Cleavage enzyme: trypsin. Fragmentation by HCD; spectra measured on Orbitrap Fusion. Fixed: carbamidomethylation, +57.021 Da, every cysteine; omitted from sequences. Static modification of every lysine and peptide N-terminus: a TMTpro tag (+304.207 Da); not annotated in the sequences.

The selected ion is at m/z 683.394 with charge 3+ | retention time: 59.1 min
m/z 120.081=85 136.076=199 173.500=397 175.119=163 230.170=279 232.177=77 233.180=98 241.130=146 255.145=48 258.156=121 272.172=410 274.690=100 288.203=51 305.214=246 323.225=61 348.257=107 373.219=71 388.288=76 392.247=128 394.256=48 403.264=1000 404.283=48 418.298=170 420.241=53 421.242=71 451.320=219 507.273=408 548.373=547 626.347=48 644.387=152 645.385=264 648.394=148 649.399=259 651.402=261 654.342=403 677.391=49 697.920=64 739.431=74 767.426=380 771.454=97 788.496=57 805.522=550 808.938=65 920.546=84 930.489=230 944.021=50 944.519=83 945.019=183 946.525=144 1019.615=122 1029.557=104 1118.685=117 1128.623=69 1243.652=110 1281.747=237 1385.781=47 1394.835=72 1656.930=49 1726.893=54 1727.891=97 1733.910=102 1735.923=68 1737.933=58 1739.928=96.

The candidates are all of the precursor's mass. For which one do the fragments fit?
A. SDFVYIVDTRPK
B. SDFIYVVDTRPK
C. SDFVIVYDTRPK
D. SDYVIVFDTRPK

B (SDFIYVVDTRPK). Match counts for b and y ions: 18 for A, 21 for B, 16 for C and 12 for D.

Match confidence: high
Peaks accounted for:
F immonium 120.08
Y immonium 136.08
int TR 258.16
y_2^2 274.69
tag ion 305.21
b_1 392.25
y_4-H2O^2 394.26
y_4^2 403.26
y_1 451.32
b_2 507.27
y_2 548.37
a_3 626.35
b_3 654.34
p-H2O^3 677.39
y_9^2 697.92
a_4 739.43
b_4 767.43
y_10^2 771.45
y_4-NH3 788.50
y_4 805.52
y_5 920.55
b_5 930.49
y_6 1019.62
b_6 1029.56
y_7 1118.69
b_7 1128.62
b_8 1243.65
y_8 1281.75
y_9 1394.84
y_11 1656.93